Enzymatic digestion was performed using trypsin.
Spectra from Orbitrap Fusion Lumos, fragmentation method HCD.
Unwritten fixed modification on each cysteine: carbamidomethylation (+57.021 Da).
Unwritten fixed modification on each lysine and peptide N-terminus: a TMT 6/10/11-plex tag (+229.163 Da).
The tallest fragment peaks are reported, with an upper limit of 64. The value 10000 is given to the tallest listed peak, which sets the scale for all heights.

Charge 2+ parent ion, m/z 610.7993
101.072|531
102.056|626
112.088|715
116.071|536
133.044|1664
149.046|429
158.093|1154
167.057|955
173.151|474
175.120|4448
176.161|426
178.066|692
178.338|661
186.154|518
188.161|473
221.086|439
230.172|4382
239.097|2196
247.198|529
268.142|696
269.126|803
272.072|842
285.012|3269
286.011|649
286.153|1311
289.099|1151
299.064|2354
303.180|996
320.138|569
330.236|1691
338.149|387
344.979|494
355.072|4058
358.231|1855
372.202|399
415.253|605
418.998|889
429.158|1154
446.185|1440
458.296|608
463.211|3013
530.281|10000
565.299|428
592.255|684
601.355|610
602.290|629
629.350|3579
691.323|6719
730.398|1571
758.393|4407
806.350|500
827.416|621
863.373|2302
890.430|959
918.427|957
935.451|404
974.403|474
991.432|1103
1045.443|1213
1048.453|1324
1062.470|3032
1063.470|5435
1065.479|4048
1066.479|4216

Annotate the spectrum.
- 175.120: y1 +R
- 303.180: y2 +Q
- 463.211: y3 +C
- 592.255: y4 +E
- 691.323: y5 +V
- 806.350: y6 +D
- 863.373: y7 +G
- 358.231: b1 +Q
- 415.253: b2 +G
- 530.281: b3 +D
- 629.350: b4 +V
- 758.393: b5 +E
- 918.427: b6 +C
- 158.093: y1-NH3
- 286.153: y2-NH3
- 446.185: y3-NH3
- 330.236: a1
- 601.355: a4
- 730.398: a5
- 890.430: a6
- 602.290: p-NH3²⁺
- 289.099: internal-CQ
- 101.072: immonium Q
- 102.056: immonium E
- 112.088: immonium R-NH3
- 133.044: immonium C(cam)
- 230.172: whole tag

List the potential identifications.
QGDVECQR (confident)

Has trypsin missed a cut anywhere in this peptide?
Zero missed sites.

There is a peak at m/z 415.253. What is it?
The peak at m/z 415.253 is assigned to b2, which represents the first 2 residues (QG), charge 1+.

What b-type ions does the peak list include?
b1, b2, b3, b4, b5 and b6.

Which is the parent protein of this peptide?
Complement component C6 (C6, P13671, Homo sapiens), residues 694 to 701; it is shared, with other genes numbering 1.